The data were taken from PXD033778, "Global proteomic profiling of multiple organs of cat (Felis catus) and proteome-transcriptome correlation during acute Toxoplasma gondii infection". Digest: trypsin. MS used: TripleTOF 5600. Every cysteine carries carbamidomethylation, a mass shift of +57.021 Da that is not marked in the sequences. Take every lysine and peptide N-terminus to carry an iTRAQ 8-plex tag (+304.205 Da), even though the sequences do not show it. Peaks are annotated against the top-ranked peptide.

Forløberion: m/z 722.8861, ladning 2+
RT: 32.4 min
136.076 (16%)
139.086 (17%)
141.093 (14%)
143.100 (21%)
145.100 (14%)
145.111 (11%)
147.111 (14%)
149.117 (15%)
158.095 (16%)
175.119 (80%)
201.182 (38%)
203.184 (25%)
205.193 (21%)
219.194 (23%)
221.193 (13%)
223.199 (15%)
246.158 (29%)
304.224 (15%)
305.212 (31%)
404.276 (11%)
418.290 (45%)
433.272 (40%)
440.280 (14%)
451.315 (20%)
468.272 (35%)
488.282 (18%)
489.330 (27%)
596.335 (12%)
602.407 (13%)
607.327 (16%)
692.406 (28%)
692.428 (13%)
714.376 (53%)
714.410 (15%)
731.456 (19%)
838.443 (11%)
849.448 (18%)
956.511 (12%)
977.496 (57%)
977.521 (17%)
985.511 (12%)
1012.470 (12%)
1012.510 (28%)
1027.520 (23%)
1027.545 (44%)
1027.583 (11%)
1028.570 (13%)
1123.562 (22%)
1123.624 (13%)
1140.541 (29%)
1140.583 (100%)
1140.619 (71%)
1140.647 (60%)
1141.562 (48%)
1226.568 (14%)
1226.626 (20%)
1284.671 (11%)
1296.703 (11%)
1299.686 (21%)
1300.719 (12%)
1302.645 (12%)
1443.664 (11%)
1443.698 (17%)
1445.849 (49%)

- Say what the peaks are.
  y1 (175.119) | y7 (849.448) | y8 (1012.510) | b1 (433.272) | b2 (596.335) | y1-NH3 (158.095) | parent-NH3^2 (714.376) | immonium Y (136.076) | whole tag (305.212)

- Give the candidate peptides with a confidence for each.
  QYIEFVADR
Confidence: confident, 99%
Competing matches: -

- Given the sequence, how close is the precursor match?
  The calculated value is m/z 722.8905, and the resulting error is -6.1 ppm.

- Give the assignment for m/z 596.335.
  The signal at m/z 596.335 is annotated b2: the first 2 residues (QY), charge 1+.

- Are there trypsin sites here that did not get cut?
  No missed sites.